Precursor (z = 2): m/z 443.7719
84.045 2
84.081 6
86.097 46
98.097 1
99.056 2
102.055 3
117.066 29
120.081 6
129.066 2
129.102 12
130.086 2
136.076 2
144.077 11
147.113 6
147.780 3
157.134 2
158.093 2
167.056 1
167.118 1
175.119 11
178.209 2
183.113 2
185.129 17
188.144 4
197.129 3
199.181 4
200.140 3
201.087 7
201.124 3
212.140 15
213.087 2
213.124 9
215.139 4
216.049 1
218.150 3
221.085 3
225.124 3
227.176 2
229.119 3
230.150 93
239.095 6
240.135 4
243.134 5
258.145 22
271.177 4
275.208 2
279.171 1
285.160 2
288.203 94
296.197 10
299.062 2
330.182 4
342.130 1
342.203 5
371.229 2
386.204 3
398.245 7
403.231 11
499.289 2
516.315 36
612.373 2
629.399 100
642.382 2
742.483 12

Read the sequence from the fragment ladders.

The precursor appears at m/z 443.7719 with charge 2+; its neutral mass is 885.529 Da.

y-ion ladder, read starting at the C-terminus, from H2O plus a proton (19.018):
y1 175.119: +156.101 = R
y2 288.203: +113.084 = L/I
y3 403.231: +115.028 = possibly D
y4 516.315: +113.084 = L/I
y5 629.399: +113.084 = L/I
Step from the final y ion to the whole peptide (MH+): 257.14 = tentatively E + K, or R + T, order unknown

b ions: N-terminus first, starting mass one proton (1.007):
b ion 258.145: +257.138 = tentatively E + K, or R + T, order unknown
b ion 371.229: +113.084 = L/I

The steps fix (257.138 Da)LL(115.028 Da)LR, where a mass stands for residues that they leave open. Each L may be isoleucine.

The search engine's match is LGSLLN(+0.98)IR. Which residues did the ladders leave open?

LGS weighs 257.138, for the gap of 257.138.
N(+0.98) weighs 115.027, for the gap of 115.028.
Total: 885.528 Da calculated, 885.529 Da from the precursor.

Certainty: 0.99
Assignments: 86.097 (Imm-L/I), 158.093 (y1-NH3), 175.119 (y1), 183.113 (internal-SL-H2O), 199.181 (internal-LL-CO), 201.124 (internal-SL), 227.176 (internal-LL), 229.119 (internal-LN(+0.98)), 230.150 (a3), 240.135 (b3-H2O), 258.145 (b3), 271.177 (y2-NH3), 288.203 (y2), 342.203 (internal-LLN(+0.98)), 371.229 (b4), 386.204 (y3-NH3), 403.231 (y3), 499.289 (y4-NH3), 516.315 (y4), 612.373 (y5-NH3), 629.399 (y5)